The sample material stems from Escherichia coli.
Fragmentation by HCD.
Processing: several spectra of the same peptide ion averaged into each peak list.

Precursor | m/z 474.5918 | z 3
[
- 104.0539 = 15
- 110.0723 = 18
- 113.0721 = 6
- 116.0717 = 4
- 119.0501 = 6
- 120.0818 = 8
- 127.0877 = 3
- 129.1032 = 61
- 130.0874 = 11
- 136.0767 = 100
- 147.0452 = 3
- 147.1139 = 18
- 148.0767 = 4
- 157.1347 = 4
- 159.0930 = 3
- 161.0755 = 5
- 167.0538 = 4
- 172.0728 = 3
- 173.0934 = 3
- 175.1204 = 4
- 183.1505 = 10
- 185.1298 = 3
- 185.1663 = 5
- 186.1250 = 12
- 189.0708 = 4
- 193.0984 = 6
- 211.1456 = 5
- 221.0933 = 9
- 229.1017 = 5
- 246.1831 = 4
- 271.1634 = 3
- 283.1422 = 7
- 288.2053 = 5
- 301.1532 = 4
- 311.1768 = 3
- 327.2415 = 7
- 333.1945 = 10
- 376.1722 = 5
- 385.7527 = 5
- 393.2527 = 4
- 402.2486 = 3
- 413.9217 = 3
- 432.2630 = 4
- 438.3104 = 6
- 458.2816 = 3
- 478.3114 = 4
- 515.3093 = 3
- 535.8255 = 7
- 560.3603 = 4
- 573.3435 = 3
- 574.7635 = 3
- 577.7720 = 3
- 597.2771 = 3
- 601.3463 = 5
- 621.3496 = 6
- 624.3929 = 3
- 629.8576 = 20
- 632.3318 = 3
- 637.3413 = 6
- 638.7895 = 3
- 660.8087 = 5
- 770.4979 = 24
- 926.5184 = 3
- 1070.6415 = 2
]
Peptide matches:
1. YGMDGKPIKVWK [very high, 99%]
Mods: none
Formula: C67H104N16O16S
Theoretical neutral mass: 1420.7537 Da
Share of listed intensity explained: 69%
Backbone bonds with an ion: 9 of 11
Protein: UDP-glucose:undecaprenyl-phosphate glucose-1-phosphate transferase (wcaJ, P71241)
Location: 315-326
Organism: Escherichia coli
Labelled peaks:
147.11,y1+ +K
333.19,y2+ +W
432.26,y3+ +V
560.36,y4+ +K
770.50,y6+ +PI
385.75,y6++
478.31,y8++ +GK
1070.64,y9+ +D
535.83,y9++
601.35,y10++ +M
629.86,y11++ +G
221.09,b2+ +YG
129.10,y1-H2O+
130.09,y1-NH3+
621.35,y11-NH3++
193.10,a2+
161.08,int(GM-CO)
183.15,int(PI-CO)
186.13,int(GK)
189.07,int(GM)
211.15,int(PI)
301.15,int(DGK)
438.31,int(PIKV)
624.39,int(PIKVW)
104.05,immonium M
136.08,immonium Y
159.09,immonium W